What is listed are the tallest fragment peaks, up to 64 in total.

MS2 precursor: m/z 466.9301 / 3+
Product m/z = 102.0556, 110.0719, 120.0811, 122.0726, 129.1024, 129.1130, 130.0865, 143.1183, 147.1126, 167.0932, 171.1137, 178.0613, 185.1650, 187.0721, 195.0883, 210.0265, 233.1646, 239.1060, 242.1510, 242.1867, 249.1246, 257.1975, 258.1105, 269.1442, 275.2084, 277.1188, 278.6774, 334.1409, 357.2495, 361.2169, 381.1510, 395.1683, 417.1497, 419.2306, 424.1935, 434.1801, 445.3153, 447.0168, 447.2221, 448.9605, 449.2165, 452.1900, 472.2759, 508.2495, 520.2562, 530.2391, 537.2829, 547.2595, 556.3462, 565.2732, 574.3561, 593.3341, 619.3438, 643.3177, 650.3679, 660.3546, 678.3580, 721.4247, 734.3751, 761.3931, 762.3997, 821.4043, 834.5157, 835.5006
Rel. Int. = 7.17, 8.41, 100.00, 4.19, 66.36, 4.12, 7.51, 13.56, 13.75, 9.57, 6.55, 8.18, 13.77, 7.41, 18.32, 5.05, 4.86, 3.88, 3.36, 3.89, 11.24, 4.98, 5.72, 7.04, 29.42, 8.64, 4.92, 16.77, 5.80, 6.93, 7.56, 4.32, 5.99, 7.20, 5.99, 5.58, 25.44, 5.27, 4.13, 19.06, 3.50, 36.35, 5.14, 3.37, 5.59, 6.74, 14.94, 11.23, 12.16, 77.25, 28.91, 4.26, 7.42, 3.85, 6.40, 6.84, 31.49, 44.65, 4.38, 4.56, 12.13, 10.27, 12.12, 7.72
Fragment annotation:
| m/z | ion |
|---|---|
| 147.1126 | y1 |
| 275.2084 | y2 |
| 445.3153 | y4 |
| 574.3561 | y5 |
| 721.4247 | y6 |
| 361.2169 | y6++ |
| 834.5157 | y7 |
| 195.0883 | b2 |
| 381.1510 | b4 |
| 452.1900 | b5 |
| 565.2732 | b6 |
| 678.3580 | b7 |
| 129.1024 | y1-H2O |
| 130.0865 | y1-NH3 |
| 257.1975 | y2-H2O |
| 556.3462 | y5-H2O |
| 278.6774 | y5-H2O++ |
| 434.1801 | b5-H2O |
| 547.2595 | b6-H2O |
| 660.3546 | b7-H2O |
| 167.0932 | a2 |
| 424.1935 | a5 |
| 537.2829 | a6 |
| 650.3679 | a7 |
| 143.1183 | int(GI-CO) |
| 171.1137 | int(GI) |
| 187.0721 | int(GE) |
| 242.1867 | int(IK) |
| 249.1246 | int(FE-CO) |
| 258.1105 | int(GEA) |
| 277.1188 | int(FE) |
| 334.1409 | int(FEG) |
| 395.1683 | int(HGEA) |
| 447.2221 | int(LFEG) |
| 102.0556 | Imm-E |
| 110.0719 | Imm-H |
| 120.0811 | Imm-F |
Best hit: GHGEALLFEGIKK
Estimated confidence: confident
Chemical formula: C64H103N17O18
Calculated mass: 1397.7667 Da
Backbone bonds with an ion: 9 of 12
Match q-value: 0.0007
Protein's organism: Homo sapiens
Precursor neutral mass: 1397.768 Da
Peptide ends: one end was not made by the enzyme
Order taken from the database: G1-H2, G3-E4, G10-I11

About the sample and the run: Enzymatic digestion was performed using trypsin. How were the spectra acquired? On Q Exactive, using HCD.